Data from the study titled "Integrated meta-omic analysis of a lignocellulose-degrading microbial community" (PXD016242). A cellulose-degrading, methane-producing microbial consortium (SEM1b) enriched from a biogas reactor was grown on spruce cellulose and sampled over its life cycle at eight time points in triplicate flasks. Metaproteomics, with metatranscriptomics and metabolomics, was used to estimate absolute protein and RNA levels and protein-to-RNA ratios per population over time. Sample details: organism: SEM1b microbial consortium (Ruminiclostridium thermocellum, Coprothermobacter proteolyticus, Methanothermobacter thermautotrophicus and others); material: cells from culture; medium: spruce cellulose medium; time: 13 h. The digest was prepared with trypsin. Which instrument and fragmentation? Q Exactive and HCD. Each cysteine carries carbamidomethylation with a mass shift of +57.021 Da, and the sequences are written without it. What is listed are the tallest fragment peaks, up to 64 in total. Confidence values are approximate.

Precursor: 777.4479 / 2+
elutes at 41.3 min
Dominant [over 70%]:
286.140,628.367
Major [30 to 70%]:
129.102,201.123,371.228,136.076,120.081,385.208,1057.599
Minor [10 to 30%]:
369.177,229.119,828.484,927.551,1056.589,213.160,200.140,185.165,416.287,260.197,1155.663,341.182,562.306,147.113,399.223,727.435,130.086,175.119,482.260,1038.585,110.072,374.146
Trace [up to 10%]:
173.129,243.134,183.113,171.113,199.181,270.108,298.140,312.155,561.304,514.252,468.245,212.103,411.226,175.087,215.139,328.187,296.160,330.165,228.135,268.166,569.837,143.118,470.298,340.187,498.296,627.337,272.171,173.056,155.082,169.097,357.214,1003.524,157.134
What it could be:
1) IGDIVEVTVPDGVIK (99%)
Chemical formula: C70H120N16O23
Monoisotopic mass: 1552.8712 Da
Backbone bonds with an ion: 11 of 14
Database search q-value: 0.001
Taxon: Acetivibrio thermocellus
Neutral mass: 1552.881 Da
Assignments: [(129.102, "y1-H2O"), (130.086, "y1-NH3"), (143.118, "a2"), (147.113, "y1"), (171.113, "b2"), (260.197, "y2"), (270.108, "int. PDG"), (286.140, "b3"), (312.155, "int. VPD"), (328.187, "int. DIV"), (330.165, "int. EVT"), (369.177, "int. VPDG"), (371.228, "a4"), (385.208, "int. GDIV"), (399.223, "b4"), (416.287, "y4"), (470.298, "a5"), (482.260, "int. PDGVI"), (498.296, "b5"), (627.337, "b6"), (628.367, "y6"), (727.435, "y7"), (828.484, "y8"), (927.551, "y9"), (1038.585, "y10-H2O"), (1056.589, "y10"), (1057.599, "y10 iso1"), (1155.663, "y11")]